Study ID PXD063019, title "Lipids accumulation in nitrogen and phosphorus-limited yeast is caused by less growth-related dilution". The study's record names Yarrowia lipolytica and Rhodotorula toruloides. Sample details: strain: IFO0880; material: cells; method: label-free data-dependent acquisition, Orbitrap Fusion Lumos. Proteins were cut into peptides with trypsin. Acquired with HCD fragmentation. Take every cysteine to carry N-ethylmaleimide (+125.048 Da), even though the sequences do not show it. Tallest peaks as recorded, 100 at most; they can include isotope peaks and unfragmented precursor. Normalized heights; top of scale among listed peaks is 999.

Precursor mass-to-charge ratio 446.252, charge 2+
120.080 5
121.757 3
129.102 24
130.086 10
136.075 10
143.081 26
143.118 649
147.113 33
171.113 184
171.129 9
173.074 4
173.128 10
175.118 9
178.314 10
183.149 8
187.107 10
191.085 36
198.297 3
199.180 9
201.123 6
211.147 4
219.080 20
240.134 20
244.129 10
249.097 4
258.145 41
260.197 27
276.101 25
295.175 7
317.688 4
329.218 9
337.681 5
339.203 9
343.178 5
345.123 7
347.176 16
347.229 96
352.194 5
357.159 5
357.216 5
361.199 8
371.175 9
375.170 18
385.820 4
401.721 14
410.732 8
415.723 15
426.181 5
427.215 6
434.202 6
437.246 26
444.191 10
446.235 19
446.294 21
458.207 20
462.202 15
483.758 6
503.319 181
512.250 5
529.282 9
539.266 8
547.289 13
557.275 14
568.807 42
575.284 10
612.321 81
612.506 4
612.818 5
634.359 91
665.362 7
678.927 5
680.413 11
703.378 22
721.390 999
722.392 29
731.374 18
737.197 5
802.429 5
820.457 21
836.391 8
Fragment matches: y1 147.113, y2 260.197, y3 347.229, y5 503.319, y6 634.359, y7 721.390, y7(2+) 361.199, y8 820.457, y8(2+) 410.732, b2 171.113, b3 258.145, y1-H2O 129.102, y1-NH3 130.086, y3-H2O 329.218, y7-H2O 703.378, y7-H2O(2+) 352.194, b3-H2O 240.134, b4-H2O 371.175, a2 143.118, parent-H2O(2+) 437.246, int. SL-CO 173.128, int. VS 187.107, int. SM-CO 191.085, int. SL 201.123, int. SM 219.080, int. GVS 244.129, int. SMG 276.101, int. VSMG 375.170, y7 13C 722.392
Top hit: AVSMGVSLK (almost certain, 99%)
Mods: none; Molecular formula: C38H70N10O12S; Calculated mass: 890.4895 Da; Explained intensity: 83%; Bonds covered: 7 of 8; Order taken from the database: G5-V6